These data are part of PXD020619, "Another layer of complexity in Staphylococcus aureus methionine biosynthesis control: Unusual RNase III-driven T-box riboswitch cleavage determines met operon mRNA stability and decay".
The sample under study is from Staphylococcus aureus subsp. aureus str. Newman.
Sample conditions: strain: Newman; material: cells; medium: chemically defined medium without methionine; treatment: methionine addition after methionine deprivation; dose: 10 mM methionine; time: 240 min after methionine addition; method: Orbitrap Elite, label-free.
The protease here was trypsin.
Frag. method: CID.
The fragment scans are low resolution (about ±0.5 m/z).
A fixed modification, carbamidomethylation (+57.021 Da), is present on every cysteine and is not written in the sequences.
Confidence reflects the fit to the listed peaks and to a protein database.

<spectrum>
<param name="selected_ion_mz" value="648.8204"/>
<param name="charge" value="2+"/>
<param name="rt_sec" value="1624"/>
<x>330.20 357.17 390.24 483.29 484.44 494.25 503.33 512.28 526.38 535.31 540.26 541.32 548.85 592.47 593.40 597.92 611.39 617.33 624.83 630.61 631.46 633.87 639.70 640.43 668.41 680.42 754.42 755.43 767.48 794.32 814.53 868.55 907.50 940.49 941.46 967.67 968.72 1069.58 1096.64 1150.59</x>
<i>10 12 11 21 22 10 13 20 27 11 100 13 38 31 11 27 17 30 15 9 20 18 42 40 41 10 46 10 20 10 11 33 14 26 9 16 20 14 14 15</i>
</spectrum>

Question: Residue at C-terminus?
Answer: K (lysine).

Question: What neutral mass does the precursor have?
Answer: The calculation (m/z − 1.00728) × 2 returns 1295.626 Da.

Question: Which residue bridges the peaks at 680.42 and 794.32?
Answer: The difference is 113.90, which corresponds to asparagine (N), residue mass 114.04.

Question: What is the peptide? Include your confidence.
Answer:
- LNEWHNINEK	high

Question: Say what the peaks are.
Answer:
b3	357.17
y3	390.24
y4	503.33
b4-NH3 or y8-H2O²⁺	526.38
y8²⁺	535.31
y9²⁺	592.47
y5	617.33
precursor-H2O²⁺	639.70
b5	680.42
y6	754.42
y6+i	755.43
b6	794.32
b7	907.50
y7	940.49
y7+i	941.46
y8	1069.58
b9	1150.59

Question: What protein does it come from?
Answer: CamS sex pheromone cAM373 (camS, A0A0H3KHJ9), residues 274 to 283.

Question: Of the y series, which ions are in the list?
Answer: y3, y4, y5, y6, y7, y8 and y9.

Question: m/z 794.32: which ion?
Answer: Identity of m/z 794.32: b6 - the first 6 residues (LNEWHN), charge 1+.

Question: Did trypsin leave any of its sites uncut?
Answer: There are none.